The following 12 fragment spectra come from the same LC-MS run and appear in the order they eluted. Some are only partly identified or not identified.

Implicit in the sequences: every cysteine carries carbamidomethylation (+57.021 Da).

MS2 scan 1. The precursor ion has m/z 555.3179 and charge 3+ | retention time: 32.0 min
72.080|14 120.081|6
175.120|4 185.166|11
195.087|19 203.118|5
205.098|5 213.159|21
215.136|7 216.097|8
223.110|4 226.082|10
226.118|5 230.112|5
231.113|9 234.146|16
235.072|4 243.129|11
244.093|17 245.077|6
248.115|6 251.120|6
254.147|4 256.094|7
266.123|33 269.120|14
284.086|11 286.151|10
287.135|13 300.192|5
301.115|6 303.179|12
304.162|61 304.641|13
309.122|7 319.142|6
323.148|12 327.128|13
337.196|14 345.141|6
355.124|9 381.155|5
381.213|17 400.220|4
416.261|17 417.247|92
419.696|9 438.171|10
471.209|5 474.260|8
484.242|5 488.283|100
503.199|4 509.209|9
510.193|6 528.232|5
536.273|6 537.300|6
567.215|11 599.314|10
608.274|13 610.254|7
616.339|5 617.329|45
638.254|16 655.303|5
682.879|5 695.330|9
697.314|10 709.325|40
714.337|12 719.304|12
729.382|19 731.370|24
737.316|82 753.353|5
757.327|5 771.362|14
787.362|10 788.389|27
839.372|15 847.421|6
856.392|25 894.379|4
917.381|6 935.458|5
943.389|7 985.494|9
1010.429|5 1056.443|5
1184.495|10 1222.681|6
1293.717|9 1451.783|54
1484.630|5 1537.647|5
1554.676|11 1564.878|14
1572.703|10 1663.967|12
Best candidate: VLSAADKTNVKGVFSK
Chance of being right: 90%
Theoretical neutral mass: 1662.9305 Da; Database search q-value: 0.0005
Assignments: y14 at 1451.783 | b2 at 213.159 | y3 at 381.213 | y2 at 234.146 | immonium V at 72.080 | y15 at 1564.878 | a2 at 185.166 | y12 at 1293.717 | y5 at 537.300 | immonium F at 120.081 | y11 at 1222.681 | b3 at 300.192 | y13^2 at 682.879

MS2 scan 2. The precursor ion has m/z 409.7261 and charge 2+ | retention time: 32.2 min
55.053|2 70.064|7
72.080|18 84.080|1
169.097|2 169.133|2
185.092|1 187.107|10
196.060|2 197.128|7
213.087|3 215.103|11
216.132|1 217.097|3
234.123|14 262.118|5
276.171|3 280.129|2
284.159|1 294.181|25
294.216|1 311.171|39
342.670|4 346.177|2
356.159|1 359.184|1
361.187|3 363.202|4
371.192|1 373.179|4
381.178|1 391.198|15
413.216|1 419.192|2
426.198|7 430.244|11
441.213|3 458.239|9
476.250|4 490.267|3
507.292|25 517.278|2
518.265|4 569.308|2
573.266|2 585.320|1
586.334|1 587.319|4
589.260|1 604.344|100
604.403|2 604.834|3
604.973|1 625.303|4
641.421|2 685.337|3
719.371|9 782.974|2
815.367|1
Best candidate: unassigned

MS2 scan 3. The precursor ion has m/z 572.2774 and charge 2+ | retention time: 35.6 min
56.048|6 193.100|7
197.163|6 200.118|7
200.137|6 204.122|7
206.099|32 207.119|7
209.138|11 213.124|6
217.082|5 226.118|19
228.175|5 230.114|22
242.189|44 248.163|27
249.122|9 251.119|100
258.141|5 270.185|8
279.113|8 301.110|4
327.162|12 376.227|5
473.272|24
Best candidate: no reliable match

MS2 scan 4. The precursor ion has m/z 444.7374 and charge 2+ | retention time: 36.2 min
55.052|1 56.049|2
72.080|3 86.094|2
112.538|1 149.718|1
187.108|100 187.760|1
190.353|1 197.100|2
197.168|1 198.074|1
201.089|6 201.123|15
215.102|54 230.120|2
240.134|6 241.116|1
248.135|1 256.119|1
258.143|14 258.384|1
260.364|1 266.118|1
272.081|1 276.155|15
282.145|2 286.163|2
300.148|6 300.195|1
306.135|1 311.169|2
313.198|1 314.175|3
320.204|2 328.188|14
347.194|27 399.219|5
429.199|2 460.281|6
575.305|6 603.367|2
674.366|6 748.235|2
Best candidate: EALDIAEK
Chance of being right: 98%
Theoretical neutral mass: 887.4600 Da; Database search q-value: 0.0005; Protein's organism: Anser cygnoides
Assignments: y3 at 347.194 | y2 at 276.155 | y2-H2O at 258.143 | y4 at 460.281 | y5 at 575.305 | b2 at 201.089 | b3 at 314.175 | b4 at 429.199 | immonium L/I at 86.094

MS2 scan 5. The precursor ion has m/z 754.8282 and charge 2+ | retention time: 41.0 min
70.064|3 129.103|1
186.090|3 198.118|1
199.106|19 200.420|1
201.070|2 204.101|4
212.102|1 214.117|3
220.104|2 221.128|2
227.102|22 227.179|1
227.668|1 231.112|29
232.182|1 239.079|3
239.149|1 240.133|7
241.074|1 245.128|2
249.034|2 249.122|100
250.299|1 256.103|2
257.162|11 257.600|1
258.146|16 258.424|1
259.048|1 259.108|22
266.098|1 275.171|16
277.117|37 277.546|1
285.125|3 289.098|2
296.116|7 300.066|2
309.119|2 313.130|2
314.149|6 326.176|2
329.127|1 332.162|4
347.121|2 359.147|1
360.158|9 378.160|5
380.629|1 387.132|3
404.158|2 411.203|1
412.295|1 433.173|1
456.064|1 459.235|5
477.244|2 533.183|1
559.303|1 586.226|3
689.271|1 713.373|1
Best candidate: unassigned

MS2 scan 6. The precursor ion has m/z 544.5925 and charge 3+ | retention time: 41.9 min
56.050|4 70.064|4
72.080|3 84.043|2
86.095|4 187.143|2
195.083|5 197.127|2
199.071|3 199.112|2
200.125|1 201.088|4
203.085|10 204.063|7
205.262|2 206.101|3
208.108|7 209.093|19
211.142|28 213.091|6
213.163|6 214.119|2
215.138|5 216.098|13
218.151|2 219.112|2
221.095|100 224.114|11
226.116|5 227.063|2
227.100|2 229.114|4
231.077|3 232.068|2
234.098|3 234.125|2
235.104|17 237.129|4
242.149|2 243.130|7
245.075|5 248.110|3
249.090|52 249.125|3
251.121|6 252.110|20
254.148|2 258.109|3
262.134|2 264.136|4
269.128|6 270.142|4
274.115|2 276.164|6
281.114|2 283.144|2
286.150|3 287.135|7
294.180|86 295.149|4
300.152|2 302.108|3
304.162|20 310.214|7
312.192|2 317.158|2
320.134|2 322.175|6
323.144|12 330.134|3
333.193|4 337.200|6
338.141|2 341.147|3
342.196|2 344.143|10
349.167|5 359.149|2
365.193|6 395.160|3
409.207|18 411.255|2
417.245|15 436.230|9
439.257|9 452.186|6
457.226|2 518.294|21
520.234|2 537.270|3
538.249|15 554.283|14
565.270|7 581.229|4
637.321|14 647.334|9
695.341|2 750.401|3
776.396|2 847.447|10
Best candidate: IGGHAEEYGAETLER
Chance of being right: 90%
Theoretical neutral mass: 1630.7587 Da; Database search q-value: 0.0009
Assignments: y4 at 518.294 | y2 at 304.162 | y3 at 417.245 | y5 at 647.334 | b5 at 436.230 | b6 at 565.270 | y2-NH3 at 287.135 | b4 at 365.193 | a4 at 337.200 | immonium L/I at 86.095 | y2-H2O at 286.150

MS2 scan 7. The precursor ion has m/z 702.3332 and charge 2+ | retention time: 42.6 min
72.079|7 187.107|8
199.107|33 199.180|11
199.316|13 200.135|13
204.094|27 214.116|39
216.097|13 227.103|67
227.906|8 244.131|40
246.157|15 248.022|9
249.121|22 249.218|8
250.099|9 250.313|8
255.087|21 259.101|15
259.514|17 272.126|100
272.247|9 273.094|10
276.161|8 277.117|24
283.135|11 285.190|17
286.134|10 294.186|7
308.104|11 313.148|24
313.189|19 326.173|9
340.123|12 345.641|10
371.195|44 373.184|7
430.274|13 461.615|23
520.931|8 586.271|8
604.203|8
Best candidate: unassigned

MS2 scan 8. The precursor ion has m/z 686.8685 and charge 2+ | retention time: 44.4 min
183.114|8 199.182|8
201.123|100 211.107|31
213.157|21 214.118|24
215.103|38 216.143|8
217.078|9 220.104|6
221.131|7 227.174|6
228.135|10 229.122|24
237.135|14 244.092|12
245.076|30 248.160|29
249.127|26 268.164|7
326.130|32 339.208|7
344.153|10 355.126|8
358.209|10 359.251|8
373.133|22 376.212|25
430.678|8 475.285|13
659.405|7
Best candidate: EVDEQLLAVQTK
Chance of being right: 90%
Theoretical neutral mass: 1371.7246 Da; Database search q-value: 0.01; Protein's organism: Anser cygnoides
Assignments: a2 at 201.123 | VD internal at 215.103 | b3-H2O at 326.130 | b2-H2O at 211.107 | DE internal at 245.076 | y2 at 248.160 | y3 at 376.212 | b2 at 229.122 | DEQ internal at 373.133 | y4 at 475.285 | y3-H2O at 358.209 | VQ internal at 228.135 | DEQ-H2O internal at 355.126 | LL-CO internal at 199.182 | y6 at 659.405 | LL internal at 227.174

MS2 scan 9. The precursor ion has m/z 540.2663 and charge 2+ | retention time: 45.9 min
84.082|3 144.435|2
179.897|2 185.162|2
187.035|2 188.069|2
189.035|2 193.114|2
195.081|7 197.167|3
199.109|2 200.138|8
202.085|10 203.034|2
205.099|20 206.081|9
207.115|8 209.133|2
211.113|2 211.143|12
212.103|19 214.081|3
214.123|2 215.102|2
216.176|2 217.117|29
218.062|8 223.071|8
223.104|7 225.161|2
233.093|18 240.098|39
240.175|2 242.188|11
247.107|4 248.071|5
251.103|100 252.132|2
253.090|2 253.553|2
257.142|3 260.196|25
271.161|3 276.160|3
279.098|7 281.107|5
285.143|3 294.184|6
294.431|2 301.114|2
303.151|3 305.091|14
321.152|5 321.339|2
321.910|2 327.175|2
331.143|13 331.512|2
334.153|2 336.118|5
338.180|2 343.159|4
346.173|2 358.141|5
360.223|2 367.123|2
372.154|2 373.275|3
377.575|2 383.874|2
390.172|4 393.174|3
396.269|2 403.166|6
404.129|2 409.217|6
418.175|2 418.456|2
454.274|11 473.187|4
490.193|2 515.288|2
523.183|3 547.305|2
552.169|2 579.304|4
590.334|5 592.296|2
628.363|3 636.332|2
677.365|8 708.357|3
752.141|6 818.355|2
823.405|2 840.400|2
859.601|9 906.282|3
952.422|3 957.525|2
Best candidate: (pyro)-QQYSCGILK
Chance of being right: 90%
Theoretical neutral mass: 1078.5117 Da; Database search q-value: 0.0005; Protein's organism: Anser cygnoides
Assignments: b2 at 240.098 | y2 at 260.196 | a2 at 212.103 | y2-H2O at 242.188 | y6 at 677.365 | b2-NH3 at 223.071 | b3 at 403.166 | y5 at 590.334 | immonium K-NH3 at 84.082 | b4 at 490.193 | y7-NH3 at 823.405

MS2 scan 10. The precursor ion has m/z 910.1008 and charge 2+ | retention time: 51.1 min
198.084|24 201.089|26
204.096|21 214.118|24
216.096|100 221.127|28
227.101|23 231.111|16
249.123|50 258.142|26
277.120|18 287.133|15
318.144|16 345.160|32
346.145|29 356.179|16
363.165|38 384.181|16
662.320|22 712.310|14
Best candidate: GAGTPLLLRLSLLLLLR
Chance of being right: 55%
Assignments: b5 at 384.181 | b4 at 287.133

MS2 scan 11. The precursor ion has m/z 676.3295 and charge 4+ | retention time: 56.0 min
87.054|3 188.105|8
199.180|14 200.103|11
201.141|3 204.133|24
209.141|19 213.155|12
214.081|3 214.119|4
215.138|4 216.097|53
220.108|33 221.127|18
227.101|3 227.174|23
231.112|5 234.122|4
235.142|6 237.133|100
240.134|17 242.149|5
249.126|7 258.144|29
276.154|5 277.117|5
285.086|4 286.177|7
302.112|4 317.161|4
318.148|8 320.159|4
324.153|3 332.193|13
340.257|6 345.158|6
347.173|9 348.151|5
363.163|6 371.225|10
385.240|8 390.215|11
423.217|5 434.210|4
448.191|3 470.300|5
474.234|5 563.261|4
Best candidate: not identified

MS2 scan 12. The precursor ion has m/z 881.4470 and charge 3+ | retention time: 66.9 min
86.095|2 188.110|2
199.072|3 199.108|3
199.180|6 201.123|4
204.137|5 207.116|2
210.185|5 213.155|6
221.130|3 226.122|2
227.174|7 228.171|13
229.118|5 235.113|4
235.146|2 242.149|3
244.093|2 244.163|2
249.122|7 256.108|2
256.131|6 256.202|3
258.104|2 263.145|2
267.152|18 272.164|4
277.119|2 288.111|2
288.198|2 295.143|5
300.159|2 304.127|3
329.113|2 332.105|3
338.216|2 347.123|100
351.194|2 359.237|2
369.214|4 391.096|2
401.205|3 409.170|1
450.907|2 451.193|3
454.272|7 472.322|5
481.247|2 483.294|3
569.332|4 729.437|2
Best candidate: KVPSALLSPTCDDTAVEEAADLALR
Chance of being right: 50%
Assignments: b2 at 228.171 | y4 at 472.322 | y5-H2O at 569.332 | b5^2 at 242.149 | b5 at 483.294 | y7 at 729.437 | y2 at 288.198 | y3 at 359.237 | immonium L/I at 86.095

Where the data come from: Experimental condition: extract: tryptic peptide digest. The protease used was trypsin. These spectra were measured on timsTOF HT.